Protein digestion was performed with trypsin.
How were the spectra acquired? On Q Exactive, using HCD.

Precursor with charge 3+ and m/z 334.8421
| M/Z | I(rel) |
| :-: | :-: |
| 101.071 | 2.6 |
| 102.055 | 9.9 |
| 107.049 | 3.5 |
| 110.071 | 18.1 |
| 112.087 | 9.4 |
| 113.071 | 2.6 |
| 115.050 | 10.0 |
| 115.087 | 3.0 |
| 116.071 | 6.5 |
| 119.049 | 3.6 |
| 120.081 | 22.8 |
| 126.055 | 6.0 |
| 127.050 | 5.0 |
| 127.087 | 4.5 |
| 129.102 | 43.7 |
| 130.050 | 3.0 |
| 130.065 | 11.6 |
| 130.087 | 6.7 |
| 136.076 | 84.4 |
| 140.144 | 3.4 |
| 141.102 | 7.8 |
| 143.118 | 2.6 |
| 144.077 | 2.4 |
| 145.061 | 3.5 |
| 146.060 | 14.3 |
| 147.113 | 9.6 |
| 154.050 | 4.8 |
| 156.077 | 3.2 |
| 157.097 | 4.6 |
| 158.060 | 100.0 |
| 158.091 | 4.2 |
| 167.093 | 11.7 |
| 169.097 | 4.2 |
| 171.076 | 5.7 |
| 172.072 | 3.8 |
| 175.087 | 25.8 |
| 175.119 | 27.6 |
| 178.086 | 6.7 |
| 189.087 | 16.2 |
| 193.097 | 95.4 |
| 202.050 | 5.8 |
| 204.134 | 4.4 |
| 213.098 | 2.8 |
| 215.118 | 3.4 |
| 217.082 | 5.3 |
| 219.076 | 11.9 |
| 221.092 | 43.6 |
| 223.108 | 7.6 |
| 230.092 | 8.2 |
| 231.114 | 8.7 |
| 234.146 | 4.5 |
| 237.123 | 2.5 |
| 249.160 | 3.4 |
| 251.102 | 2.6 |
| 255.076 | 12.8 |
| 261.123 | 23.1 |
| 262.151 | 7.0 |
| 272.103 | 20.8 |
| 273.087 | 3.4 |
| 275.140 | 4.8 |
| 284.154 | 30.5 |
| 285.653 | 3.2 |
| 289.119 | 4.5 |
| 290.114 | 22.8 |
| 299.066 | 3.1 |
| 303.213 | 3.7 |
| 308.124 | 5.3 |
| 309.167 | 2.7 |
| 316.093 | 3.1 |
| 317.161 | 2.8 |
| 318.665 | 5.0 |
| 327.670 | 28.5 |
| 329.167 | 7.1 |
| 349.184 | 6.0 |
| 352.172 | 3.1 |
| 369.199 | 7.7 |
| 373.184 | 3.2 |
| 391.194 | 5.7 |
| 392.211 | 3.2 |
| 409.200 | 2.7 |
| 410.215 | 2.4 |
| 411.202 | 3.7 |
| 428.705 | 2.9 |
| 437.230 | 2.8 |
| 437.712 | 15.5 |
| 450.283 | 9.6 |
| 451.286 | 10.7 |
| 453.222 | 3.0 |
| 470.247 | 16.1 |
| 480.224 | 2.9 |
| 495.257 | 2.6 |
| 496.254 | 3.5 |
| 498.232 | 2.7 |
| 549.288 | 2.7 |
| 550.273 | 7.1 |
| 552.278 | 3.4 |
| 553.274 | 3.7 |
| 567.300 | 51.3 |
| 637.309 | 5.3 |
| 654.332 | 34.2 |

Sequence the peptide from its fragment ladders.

Precursor: m/z 334.8421; charge: 3+; neutral mass: 1001.504 Da.

y series, reading in from the C-terminus, initial value water plus a proton (19.018):
y1 175.119: +156.101 = R
y2 369.199: +194.080 = H(+57.02)
y3 470.247: +101.048 = T
y4 567.300: +97.053 = P
y5 654.332: +87.032 = S
MH+ exceeds the last y ion by 348.18, corresponding to a stretch of undetermined residues

So far the sequence reads [gap 348.18]SPTH[+57.0215]R, with masses in place of the unread parts.

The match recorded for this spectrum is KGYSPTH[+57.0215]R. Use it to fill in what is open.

Gap 348.18 -> KGY (348.180)
Total: 1001.504 Da calculated, 1001.504 Da from the precursor.

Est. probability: 0.90
Interpreted peaks: 110.071: imm. H; 112.087: imm. R-17; 136.076: imm. Y; 158.091: y1-17; 169.097: b2-17; 175.119: y1; 284.154: y4^2+; 290.114: GYS-18 internal; 308.124: GYS internal; 318.665: y5-18^2+; 327.670: y5^2+; 329.167: prec-17^3+; 349.184: b3; 352.172: y2-17; 369.199: y2; 409.200: y6^2+; 428.705: y7-18^2+; 437.712: y7^2+; 453.222: y3-17; 470.247: y3; 480.224: SPTH[+57.0215] internal; 549.288: y4-18; 550.273: y4-17; 567.300: y4; 637.309: y5-17; 654.332: y5